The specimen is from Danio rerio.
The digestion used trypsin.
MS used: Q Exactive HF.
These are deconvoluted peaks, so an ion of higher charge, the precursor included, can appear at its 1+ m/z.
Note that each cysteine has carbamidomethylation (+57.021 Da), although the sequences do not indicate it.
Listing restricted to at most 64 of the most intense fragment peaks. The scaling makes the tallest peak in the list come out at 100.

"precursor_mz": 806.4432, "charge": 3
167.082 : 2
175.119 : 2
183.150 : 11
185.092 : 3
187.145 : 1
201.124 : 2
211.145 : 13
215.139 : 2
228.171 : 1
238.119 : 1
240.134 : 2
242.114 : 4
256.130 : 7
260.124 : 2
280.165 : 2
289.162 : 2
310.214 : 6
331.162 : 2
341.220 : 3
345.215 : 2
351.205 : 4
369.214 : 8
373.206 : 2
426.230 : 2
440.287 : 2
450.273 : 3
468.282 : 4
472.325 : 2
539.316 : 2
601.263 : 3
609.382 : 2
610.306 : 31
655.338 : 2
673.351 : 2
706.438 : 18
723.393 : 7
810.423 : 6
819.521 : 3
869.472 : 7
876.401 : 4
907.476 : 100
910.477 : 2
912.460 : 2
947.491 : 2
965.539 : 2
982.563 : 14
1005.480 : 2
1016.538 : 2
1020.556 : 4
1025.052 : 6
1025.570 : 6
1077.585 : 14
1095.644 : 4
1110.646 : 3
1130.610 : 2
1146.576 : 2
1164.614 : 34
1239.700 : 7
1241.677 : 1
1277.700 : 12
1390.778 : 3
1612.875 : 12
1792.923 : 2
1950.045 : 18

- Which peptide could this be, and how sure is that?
    SAPLVGTATTQLISGLPSLPSHGGR [0.98]

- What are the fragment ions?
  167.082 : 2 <internal-PS-H2O>
175.119 : 2 <y1+>
183.150 : 11 <internal-PL-CO>
185.092 : 3 <internal-PS>
187.145 : 1 <n/a>
201.124 : 2 <internal-IS>
211.145 : 13 <internal-PL>
215.139 : 2 <n/a>
228.171 : 1 <n/a>
238.119 : 1 <b3-H2O+>
240.134 : 2 <n/a>
242.114 : 4 <n/a>
256.130 : 7 <b3+>
260.124 : 2 <n/a>
280.165 : 2 <n/a>
289.162 : 2 <y3+>
310.214 : 6 <internal-PLV>
331.162 : 2 <internal-TTQ>
341.220 : 3 <a4+>
345.215 : 2 <n/a>
351.205 : 4 <b4-H2O+>
369.214 : 8 <b4+>
373.206 : 2 <n/a>
426.230 : 2 <n/a>
440.287 : 2 <a5+>
450.273 : 3 <b5-H2O+>
468.282 : 4 <b5+>
472.325 : 2 <n/a>
539.316 : 2 <internal-PLVGTA>
601.263 : 3 <n/a>
609.382 : 2 <n/a>
610.306 : 31 <y6+>
655.338 : 2 <n/a>
673.351 : 2 <n/a>
706.438 : 18 <n/a>
723.393 : 7 <y7+>
810.423 : 6 <y8+>
819.521 : 3 <n/a>
869.472 : 7 <n/a>
876.401 : 4 <n/a>
907.476 : 100 <y9+>
910.477 : 2 <n/a>
912.460 : 2 <n/a>
947.491 : 2 <n/a>
965.539 : 2 <n/a>
982.563 : 14 <n/a>
1005.480 : 2 <n/a>
1016.538 : 2 <y21-NH3++>
1020.556 : 4 <y10+>
1025.052 : 6 <y21++>
1025.570 : 6 <n/a>
1077.585 : 14 <y11+>
1095.644 : 4 <n/a>
1110.646 : 3 <n/a>
1130.610 : 2 <n/a>
1146.576 : 2 <n/a>
1164.614 : 34 <y12+>
1239.700 : 7 <n/a>
1241.677 : 1 <n/a>
1277.700 : 12 <y13+>
1390.778 : 3 <y14+>
1612.875 : 12 <n/a>
1792.923 : 2 <n/a>
1950.045 : 18 <y20+>

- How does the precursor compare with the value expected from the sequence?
  Theory gives m/z 806.4431; the error is then +0.1 ppm.

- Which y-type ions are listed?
  y1, y3, y6, y7, y8, y9, y10, y11, y12, y13, y14, y20 and y21.

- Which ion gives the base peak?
  At m/z 907.476 the ion is y9+, which denotes the last 9 residues (PSLPSHGGR), charge 1+.